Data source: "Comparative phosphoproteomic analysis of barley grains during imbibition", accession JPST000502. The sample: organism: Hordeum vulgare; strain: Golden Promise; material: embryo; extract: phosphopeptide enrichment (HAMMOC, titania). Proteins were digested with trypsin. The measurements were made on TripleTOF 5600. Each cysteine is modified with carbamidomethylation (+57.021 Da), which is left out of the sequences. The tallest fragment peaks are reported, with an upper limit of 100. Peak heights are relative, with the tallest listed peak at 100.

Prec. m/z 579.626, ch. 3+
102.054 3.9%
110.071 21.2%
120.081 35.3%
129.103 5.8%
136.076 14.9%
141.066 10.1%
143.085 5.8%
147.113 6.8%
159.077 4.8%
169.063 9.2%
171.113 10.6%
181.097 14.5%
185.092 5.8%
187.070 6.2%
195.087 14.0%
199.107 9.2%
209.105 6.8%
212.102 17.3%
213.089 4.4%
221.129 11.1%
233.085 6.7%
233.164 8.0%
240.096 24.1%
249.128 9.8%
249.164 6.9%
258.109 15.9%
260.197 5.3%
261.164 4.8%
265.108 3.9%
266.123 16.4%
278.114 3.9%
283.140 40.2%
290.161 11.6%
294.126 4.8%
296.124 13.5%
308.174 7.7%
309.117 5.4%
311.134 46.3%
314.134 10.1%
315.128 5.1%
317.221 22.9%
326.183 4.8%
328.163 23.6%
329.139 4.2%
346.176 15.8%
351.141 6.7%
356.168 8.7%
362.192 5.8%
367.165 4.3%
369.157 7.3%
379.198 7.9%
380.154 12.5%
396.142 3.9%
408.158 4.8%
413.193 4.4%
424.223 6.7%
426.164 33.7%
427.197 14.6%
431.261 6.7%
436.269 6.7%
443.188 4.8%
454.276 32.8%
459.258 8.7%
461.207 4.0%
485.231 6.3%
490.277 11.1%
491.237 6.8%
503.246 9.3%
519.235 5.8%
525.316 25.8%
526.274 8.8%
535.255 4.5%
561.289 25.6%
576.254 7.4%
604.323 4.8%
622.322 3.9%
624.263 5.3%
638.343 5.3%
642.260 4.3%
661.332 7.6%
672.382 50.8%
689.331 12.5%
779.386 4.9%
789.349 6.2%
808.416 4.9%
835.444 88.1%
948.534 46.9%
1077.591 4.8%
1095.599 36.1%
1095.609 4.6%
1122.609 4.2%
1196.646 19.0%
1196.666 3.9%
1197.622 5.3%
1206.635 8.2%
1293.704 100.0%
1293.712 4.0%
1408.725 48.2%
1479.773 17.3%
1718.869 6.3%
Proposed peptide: EGAADPTFLYFAHGLK
Reliability: firm
Modifications: none | Elemental formula: C82H117N19O23 | Matched intensity: 70% | Cleavages seen: 14 of 15 | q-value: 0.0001
Matched peaks:
ion	m/z
a(1)	102.05
H immonium	110.07
F immonium	120.08
y(1)-H2O	129.10
Y immonium	136.08
y(1)	147.11
a(2)	159.08
b(2)-H2O	169.06
GL internal	171.11
PT-H2O internal	181.10
DP-CO internal	185.09
b(2)	187.07
HG internal	195.09
PT internal	199.11
AH internal	209.11
DP internal	213.09
b(3)-H2O	240.10
b(3)	258.11
y(2)	260.20
AHG internal	266.12
DPT-H2O internal	296.12
HGL internal	308.17
b(4)-H2O	311.13
DPT internal	314.13
GAAD internal	315.13
y(3)	317.22
PTF-H2O internal	328.16
b(4)	329.14
PTF internal	346.18
FAHG internal	413.19
FLY internal	424.22
b(5)-H2O	426.16
y(4)-H2O	436.27
y(4)	454.28
PTFL internal	459.26
DPTF internal	461.21
YFAH internal	519.24
y(5)	525.32
PTFLY internal	622.32
b(7)-H2O	624.26
y(11)-H2O^2+	638.34
y(6)	672.38
b(8)	789.35
y(7)	835.44
y(8)	948.53
y(9)	1095.60
y(10)	1196.65
y(11)	1293.70
y(12)	1408.73
y(13)	1479.77